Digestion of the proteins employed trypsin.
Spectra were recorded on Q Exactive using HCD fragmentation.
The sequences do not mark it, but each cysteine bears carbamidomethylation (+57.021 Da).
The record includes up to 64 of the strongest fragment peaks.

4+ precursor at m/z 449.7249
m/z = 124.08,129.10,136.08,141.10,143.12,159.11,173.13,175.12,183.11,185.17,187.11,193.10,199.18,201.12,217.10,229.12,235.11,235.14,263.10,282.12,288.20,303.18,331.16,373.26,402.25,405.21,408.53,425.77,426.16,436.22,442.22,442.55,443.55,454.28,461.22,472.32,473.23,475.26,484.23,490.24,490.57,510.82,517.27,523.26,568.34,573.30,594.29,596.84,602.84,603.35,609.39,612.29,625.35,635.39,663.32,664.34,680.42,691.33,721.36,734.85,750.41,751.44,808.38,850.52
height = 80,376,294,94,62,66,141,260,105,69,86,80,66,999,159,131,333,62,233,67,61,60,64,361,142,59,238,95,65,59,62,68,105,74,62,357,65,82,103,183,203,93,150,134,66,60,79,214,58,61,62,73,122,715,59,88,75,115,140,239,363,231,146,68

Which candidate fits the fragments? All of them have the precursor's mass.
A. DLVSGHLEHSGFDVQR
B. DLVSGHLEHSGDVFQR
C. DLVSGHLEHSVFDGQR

A, namely DLVSGHLEHSGFDVQR.

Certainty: high, 99%
Ions assigned: {"y1 +R": 175.12, "y2 +Q": 303.18, "y3 +V": 402.25, "y4 +D": 517.27, "y5 +F": 664.34, "y6 +G": 721.36, "y8++ +HS": 473.23, "y10++ +LE": 594.29, "y11+++ +H": 442.22, "y12++ +G": 691.33, "y12+++": 461.22, "y13++ +S": 734.85, "y13+++": 490.24, "y14+++ +V": 523.26, "b2 +DL": 229.12, "a2": 201.12, "int. SGH": 282.12, "y11+++ M+1": 442.55, "y13+++ M+1": 490.57}
Likely also present: FDYVVVR, charge 2, m/z 449.25; its peaks: b2 263.10, y3 373.26, b3 426.16, y4 472.32, y5 635.39, y6 750.41